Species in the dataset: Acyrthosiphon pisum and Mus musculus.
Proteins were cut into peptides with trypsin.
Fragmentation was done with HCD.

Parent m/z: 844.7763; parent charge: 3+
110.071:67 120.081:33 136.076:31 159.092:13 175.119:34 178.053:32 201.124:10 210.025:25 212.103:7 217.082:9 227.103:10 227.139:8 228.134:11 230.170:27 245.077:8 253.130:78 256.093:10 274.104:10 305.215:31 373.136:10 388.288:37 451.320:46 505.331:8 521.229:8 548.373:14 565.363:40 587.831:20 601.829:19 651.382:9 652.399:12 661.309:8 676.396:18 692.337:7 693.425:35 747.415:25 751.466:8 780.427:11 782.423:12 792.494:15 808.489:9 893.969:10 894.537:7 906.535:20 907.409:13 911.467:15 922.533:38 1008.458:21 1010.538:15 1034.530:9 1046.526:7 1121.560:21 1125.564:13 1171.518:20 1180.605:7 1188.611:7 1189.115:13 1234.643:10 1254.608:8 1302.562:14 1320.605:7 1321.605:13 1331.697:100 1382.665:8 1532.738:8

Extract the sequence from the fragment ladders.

With m/z 844.7763 and charge 3+, the precursor has a neutral mass of 2531.307 Da.

In the y series, reading runs from the C-terminus and begins at water plus a proton (19.018):
y1 451.320: +432.302 = K(+304.21)
y2 565.363: +114.043 = N
y3 693.425: +128.062 = Q
y4 792.494: +99.069 = V
y5 906.535: +114.041 = N
End of the y ladder to MH+: 1625.78 = residues left unassigned

The b series is read from the N-terminus and starts from a proton (1.007):
b(n) 782.423: +781.416 = residues left unassigned
b(n) 911.467: +129.044 = E
b(n) 1010.538: +99.071 = V
b(n) 1125.564: +115.026 = D
b(n) 1254.608: +129.044 = E
b(n) 1382.665: +128.057 = Q

Joining the ladders at b 1382.665 and y 906.535: 244.12 = a mass that would fit F + P, or L/I + M

These steps get as far as <gap 781.416>EVDEQ<gap 244.12>NVQNK[TMTpro], leaving the gaps open.

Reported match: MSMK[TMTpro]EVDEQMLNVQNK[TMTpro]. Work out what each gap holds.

Gap 781.416 -> MSMK[TMTpro] (781.415)
Gap 244.12 -> ML (244.125)
The whole peptide comes to 2531.304 Da, against 2531.307 measured.

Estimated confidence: confident
Fragment matches: y1 451.320, y2 565.363, y3 693.425, tag ion 305.215, y5 906.535, y3-NH3 676.396, b5 911.467, b6 1010.538, y4 792.494, b7 1125.564, b4 782.423, b8 1254.608, b9 1382.665